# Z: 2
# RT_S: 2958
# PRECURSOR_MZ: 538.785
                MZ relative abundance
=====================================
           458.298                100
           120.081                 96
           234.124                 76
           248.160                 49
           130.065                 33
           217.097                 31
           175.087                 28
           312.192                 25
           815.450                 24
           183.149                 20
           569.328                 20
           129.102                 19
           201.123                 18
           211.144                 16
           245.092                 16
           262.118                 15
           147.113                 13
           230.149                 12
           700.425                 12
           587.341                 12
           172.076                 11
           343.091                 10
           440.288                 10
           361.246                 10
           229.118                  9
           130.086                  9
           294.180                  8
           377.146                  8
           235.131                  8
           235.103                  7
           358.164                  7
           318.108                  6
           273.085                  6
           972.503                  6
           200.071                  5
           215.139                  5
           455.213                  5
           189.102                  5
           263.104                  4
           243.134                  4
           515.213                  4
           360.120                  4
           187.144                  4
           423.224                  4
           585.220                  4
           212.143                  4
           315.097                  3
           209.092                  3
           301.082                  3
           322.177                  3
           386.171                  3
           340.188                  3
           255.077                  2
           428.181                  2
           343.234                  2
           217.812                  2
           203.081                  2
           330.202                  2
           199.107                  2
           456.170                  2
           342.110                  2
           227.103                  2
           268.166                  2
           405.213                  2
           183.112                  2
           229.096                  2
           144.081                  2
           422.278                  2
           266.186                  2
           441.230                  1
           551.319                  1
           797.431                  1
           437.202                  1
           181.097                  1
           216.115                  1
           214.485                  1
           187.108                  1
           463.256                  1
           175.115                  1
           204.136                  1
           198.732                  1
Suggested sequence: NFDIEPLTK [confident, 99%]
Molecular formula: C49H77N11O16; Monoisotopic mass: 1075.5550 Da; Share of listed intensity explained: 74%; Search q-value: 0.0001; Neutral mass: 1075.555 Da
Fragment matches: {"458.298": "y4", "120.081": "F immonium", "234.124": "a2", "248.160": "y2", "312.192": "internal PLT", "815.450": "y7", "183.149": "internal PL-28", "569.328": "y5-18", "129.102": "y1-18", "201.123": "internal DI-28", "211.144": "internal PL", "245.092": "b2-17", "262.118": "b2", "147.113": "y1", "230.149": "y2-18", "700.425": "y6", "587.341": "y5", "440.288": "y4-18", "361.246": "y3", "229.118": "internal DI", "130.086": "y1-17", "294.180": "internal PLT-18", "377.146": "b3", "358.164": "internal DIE", "215.139": "internal LT", "455.213": "internal DIEP", "263.104": "internal FD", "243.134": "internal IE", "360.120": "b3-17", "187.144": "internal LT-28", "209.092": "internal EP-18", "322.177": "internal IEP-18", "340.188": "internal IEP", "343.234": "y3-18", "199.107": "internal EP-28", "227.103": "internal EP"}

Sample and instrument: Conditions of this sample: material: conidial surface peptides (trypsin shaving); medium: potato dextrose agar. The protein sample was treated with trypsin for digestion. Instrument used: Q Exactive HF.